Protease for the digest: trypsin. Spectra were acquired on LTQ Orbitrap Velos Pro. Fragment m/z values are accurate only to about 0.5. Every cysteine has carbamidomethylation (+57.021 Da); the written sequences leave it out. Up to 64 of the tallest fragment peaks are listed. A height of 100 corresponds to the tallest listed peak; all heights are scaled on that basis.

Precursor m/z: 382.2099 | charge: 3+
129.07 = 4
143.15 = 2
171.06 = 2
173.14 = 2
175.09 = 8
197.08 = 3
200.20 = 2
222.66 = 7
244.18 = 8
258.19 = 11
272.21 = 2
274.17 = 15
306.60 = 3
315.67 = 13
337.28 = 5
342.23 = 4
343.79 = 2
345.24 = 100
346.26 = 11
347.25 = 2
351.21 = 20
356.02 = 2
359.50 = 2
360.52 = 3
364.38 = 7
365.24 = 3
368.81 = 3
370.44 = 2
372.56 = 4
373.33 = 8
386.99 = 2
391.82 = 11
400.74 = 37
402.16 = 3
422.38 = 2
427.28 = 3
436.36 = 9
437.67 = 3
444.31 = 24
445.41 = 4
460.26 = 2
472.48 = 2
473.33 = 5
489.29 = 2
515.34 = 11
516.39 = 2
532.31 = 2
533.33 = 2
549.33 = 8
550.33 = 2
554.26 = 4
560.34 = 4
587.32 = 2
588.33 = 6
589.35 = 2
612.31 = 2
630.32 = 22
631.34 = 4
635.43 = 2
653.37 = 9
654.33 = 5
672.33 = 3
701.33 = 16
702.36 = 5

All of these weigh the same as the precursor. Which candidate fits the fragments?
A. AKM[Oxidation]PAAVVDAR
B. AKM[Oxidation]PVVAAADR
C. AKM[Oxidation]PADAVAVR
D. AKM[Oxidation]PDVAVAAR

Choose C, AKM[Oxidation]PADAVAVR.

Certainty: near certain
Interpreted peaks: y_1 = 175.09, y_5++ or b_5++ = 258.19, y_2 = 274.17, b_6++ or y_6++ = 315.67, y_3 = 345.24, y_7++ or b_7++ = 351.21, b_8-H2O++ = 391.82, b_8++ = 400.74, b_9++ = 436.36, y_4 = 444.31, y_4 iso1 = 445.41, y_9++ = 473.33, y_5 or b_5 = 515.34, y_6 or b_6 = 630.32, b_7 or y_7 = 701.33